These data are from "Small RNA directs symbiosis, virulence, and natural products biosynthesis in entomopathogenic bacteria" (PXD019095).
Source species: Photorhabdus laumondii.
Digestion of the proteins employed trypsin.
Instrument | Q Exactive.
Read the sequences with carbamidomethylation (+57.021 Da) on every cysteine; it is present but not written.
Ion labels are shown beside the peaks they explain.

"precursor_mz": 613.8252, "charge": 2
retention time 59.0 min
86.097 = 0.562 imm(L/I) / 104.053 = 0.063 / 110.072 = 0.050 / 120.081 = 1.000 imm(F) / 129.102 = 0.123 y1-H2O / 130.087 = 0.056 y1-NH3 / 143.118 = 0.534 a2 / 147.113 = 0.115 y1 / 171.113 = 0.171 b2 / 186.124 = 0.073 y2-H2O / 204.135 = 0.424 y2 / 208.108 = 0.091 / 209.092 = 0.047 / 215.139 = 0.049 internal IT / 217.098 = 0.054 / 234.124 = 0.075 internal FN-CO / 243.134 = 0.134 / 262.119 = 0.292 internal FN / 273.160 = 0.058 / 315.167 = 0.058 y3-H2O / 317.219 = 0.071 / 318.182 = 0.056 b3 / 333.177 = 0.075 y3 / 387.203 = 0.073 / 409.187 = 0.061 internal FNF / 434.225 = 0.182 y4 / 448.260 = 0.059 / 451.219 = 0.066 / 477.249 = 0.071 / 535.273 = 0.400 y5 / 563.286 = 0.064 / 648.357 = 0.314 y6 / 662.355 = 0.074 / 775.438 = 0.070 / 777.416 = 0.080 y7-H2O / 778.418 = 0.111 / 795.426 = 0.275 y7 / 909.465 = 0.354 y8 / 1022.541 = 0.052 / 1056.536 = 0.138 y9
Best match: GLFNFITTEGK [99%]
Modifications: none
Chemical formula: C57H87N13O17
Calculated mass: 1225.6343 Da
Error: +1.3 ppm
Bonds covered: 9 of 10
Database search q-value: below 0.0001
Protein: Uncharacterized protein (GPY51_05940, A0A6L9JPU0)
Location: 268-278
Neutral mass: 1225.636 Da